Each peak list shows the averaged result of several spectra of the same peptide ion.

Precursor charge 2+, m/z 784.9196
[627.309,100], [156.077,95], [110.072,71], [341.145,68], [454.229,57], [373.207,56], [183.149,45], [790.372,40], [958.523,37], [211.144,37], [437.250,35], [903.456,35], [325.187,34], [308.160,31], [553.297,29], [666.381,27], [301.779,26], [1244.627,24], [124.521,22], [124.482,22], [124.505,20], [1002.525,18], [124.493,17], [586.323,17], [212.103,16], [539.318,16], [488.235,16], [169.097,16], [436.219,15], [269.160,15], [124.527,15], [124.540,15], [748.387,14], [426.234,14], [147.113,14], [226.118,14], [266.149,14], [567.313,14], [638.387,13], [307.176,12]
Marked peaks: {"y(1)": 156.077, "y(2)": 269.160, "y(6)": 627.309, "y(7)": 790.372, "y(8)": 903.456, "y(9)": 1002.525, "b(2)": 211.144, "b(5)": 454.229, "b(6)": 567.313, "b(7)": 666.381, "b(5)-H2O": 436.219, "a(2)": 183.149, "a(5)": 426.234, "a(6)": 539.318, "a(7)": 638.387, "int(PA)": 169.097, "int(PAG)": 226.118, "int(PAGD)": 341.145, "int(PAGDLV)": 553.297, "immonium H": 110.072}
Top hit: LPAGDLVLYPSSSLH [very high]
Modifications: none
Calculated monoisotopic mass: 1567.8246 Da
Intensity explained: 62%
Source protein: PKHD-type hydroxylase YbiX (ybiX, P75779)
Species: Escherichia coli
Order not shown by the fragments: L1-P2, A3-D5, P10-S13

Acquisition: The sample was prepared from Escherichia coli. Which fragmentation method? HCD.